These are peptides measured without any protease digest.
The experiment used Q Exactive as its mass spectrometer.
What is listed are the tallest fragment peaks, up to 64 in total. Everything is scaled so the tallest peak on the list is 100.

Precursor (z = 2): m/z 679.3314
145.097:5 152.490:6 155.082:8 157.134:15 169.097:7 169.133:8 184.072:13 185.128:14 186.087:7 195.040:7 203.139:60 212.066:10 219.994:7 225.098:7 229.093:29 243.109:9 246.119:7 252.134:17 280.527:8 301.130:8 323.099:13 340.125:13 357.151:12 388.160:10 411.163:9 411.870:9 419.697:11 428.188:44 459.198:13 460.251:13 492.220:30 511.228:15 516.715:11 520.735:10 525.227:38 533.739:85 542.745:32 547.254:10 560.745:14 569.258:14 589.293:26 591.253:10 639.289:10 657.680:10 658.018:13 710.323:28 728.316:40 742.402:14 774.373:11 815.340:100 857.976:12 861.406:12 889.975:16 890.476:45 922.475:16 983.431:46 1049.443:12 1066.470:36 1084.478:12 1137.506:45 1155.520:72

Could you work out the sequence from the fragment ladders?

Precursor m/z 679.3314, charge 2+, neutral mass 1356.648 Da.

Start at 1.007 (a proton) and follow the b series from the N-terminus:
b2 229.093: +228.086 = a gap, perhaps M + P, or N + N
b3 357.151: +128.058 = Q
b4 428.188: +71.037 = A
b5 591.253: +163.065 = Y
b6 728.316: +137.063 = H
b7 815.340: +87.024 = S
b9 983.431: +168.091 = a gap, perhaps A + P
b10 1084.478: +101.047 = T
b11 1155.520: +71.042 = A
MH+ - H2O - last b ion: 184.12 = a gap, perhaps A + L/I

Together the steps give <gap 228.086>QAYHS<gap 168.091>TA<gap 184.12>, with each open stretch written as its mass.

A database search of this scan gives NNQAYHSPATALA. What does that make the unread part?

NN accounts for the 228.086 gap (calc. 228.086).
PA accounts for the 168.091 gap (calc. 168.090).
LA accounts for the 184.12 gap (calc. 184.121).
Peptide mass: 1356.642 Da (calculated).

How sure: near certain, 99%
Annotated peaks: {"169.097": "internal-PA", "185.128": "y2-H2O", "203.139": "y2", "212.066": "b2-NH3", "225.098": "internal-HS", "229.093": "b2", "243.109": "internal-NQ", "301.130": "internal-YH", "340.125": "b3-NH3", "357.151": "b3", "388.160": "internal-YHS", "411.163": "b4-NH3", "428.188": "b4", "459.198": "internal-AYHS", "492.220": "b9(2+)", "533.739": "b10-H2O(2+)", "542.745": "b10(2+)", "569.258": "b11-H2O(2+)", "591.253": "b5", "728.316": "b6", "815.340": "b7", "983.431": "b9", "1066.470": "b10-H2O", "1084.478": "b10", "1137.506": "b11-H2O", "1155.520": "b11"}